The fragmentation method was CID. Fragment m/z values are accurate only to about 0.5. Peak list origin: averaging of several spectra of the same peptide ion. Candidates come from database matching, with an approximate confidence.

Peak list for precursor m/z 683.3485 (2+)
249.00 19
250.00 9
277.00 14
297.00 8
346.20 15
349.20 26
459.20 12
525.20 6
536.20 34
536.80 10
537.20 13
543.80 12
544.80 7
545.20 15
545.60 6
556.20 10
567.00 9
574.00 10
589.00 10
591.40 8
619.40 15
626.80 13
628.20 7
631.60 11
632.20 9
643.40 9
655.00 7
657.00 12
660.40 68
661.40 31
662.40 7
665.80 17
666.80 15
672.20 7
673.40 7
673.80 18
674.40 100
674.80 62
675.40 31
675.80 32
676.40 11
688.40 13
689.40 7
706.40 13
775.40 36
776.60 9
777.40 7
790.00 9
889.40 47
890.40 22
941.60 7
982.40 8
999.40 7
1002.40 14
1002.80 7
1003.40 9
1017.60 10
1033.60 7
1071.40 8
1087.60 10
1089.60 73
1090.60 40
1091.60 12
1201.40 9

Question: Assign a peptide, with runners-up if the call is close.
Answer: LYSLNDPTLSDK 0.99

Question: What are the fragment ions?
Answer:
mz,ion
346.20,b3-H2O
349.20,y3
459.20,b4-H2O
545.20,y10 2+ or y5-H2O
591.40,b5
626.80,y11 2+
660.40,y6
661.40,y6 iso1
674.40,precursor-H2O 2+
688.40,b6-H2O
706.40,b6
775.40,y7
776.60,y7 iso1
889.40,y8
890.40,y8 iso1
999.40,b9-H2O
1002.40,y9
1017.60,b9
1087.60,b10-NH3
1089.60,y10
1090.60,y10 iso1